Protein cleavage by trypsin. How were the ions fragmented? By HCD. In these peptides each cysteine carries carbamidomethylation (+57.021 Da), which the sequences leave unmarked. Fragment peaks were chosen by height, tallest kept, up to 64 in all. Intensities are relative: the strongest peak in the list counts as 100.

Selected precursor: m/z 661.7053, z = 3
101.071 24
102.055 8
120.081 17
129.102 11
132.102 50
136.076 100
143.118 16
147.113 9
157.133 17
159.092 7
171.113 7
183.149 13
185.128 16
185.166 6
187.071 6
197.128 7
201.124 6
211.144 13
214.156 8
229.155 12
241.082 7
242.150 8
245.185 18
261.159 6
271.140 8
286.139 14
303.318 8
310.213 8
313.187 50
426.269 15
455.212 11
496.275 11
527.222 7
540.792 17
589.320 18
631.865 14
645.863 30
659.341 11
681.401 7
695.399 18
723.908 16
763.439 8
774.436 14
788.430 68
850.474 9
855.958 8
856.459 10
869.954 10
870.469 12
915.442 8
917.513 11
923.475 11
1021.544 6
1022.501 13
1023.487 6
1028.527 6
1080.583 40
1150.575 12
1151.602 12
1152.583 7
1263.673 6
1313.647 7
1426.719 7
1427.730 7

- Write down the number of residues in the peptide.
  Length: 17 residues.

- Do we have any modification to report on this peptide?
  No modifications to list.

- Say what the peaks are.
  imm. Q	101.07
imm. E	102.06
y1	132.10
imm. Y	136.08
a2	157.13
int. PI-CO	183.15
b2	185.13
int. GE	187.07
int. PI	211.14
int. LQ-CO	214.16
int. LQ	242.15
y2	245.19
int. VGE	286.14
int. PIV	310.21
b3	313.19
b4	426.27
int. PIVGE	496.28
int. PEHY	527.22
b9++	540.79
b10++	589.32
b11++	645.86
int. PIVGEY	659.34
b12++	695.40
b13++	723.91
b7-NH3	763.44
b14++	788.43
b15++	869.95
b8	917.51
b9	1080.58

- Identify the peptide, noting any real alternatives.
  ALQIKPEHYPIVGEYLL, 0.99

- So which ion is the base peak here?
  The peak at m/z 136.076 belongs to imm. Y, i.e. the immonium ion of tyrosine.

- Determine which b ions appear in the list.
  b2, b3, b4, b8, b9, b10, b11, b12, b13, b14 and b15.